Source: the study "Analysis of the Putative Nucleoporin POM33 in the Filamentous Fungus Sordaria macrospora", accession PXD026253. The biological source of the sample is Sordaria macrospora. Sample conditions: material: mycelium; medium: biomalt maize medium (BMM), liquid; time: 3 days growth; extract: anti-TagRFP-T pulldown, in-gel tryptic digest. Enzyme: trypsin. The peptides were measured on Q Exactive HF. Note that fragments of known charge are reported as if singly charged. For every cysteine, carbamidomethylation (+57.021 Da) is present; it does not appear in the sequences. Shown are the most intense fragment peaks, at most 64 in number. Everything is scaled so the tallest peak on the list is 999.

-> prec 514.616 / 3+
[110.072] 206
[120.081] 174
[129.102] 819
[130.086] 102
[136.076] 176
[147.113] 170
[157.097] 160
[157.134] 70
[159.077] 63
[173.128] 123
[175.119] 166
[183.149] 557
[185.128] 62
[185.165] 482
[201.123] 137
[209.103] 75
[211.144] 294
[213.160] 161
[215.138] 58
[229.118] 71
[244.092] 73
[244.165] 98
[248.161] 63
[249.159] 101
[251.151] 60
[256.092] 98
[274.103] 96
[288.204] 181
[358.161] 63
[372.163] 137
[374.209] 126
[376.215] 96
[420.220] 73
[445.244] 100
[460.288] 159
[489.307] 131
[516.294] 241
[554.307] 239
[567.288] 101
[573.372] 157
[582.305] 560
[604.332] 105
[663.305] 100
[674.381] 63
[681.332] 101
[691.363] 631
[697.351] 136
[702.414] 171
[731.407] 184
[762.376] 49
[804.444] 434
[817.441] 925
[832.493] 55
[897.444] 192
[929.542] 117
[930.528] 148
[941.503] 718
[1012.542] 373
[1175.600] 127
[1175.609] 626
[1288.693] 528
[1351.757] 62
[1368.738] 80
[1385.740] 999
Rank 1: GVPLYAHISDLAGTK [very high]
Molecular formula: C70H112N18O21
Share of listed intensity explained: 62%
Bond coverage: 12 of 14
Protein match: Enolase (SMACR_00379, A0A8S8ZQ61)
Position in protein: 127-141
Peaks accounted for:
147.113	y1+
248.161	y2+
376.215	y4+
489.307	y5+
604.332	y6+
691.363	y7+
804.444	y8+
941.503	y9+
1012.542	y10+
1175.609	y11+
1288.693	y12+
1385.740	y13+
157.097	b2+
130.086	y1-NH3+
129.102	a2+
157.134	internal-LA-CO
159.077	internal-GT
173.128	internal-IS-CO
183.149	internal-PL-CO
185.128	internal-LA
201.123	internal-IS
209.103	internal-AH
211.144	internal-PL
229.118	internal-DL
251.151	internal-HI
374.209	internal-PLY
445.244	internal-PLYA
582.305	internal-PLYAH
110.072	H immonium
136.076	Y immonium